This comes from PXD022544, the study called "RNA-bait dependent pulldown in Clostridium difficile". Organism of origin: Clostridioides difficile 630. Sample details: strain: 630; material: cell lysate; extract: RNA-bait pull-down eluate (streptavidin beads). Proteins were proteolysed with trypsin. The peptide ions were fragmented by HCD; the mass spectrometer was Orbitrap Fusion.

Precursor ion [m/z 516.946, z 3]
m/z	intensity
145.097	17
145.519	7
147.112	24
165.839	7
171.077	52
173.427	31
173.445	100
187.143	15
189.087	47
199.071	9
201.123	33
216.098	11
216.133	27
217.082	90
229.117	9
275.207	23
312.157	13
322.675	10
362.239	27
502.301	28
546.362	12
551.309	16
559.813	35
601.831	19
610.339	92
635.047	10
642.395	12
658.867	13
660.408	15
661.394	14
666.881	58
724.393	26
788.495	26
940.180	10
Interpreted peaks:
m/z 147.112: y1 +K
m/z 275.207: y2 +K
m/z 362.239: y3 +S
m/z 546.362: y5 +AL
m/z 660.408: y6 +N
m/z 788.495: y7 +K
m/z 502.301: y9^2+ +SQ
m/z 559.813: y10^2+ +D
m/z 610.339: y11^2+ +T
m/z 666.881: y12^2+ +I
m/z 724.393: y13^2+ +D
m/z 217.082: b2 +TD
m/z 642.395: y6-18
m/z 551.309: y10-17^2+
m/z 601.831: y11-17^2+
m/z 199.071: b2-18
m/z 312.157: b3-18
m/z 189.087: a2
m/z 201.123: internal-LS
m/z 216.098: internal-SQ
m/z 216.133: internal-SK
m/z 229.117: internal-DI
First choice: TDITDSQKNALSKK, probability 0.99
Mods: none
Chemical formula: C64H113N19O25
Calculated monoisotopic mass: 1547.8155 Da
Share of listed intensity explained: 69%
Bond coverage: 11 of 13
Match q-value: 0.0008
Neutral mass: 1547.816 Da
Order taken from the database: S6-Q7, A10-L11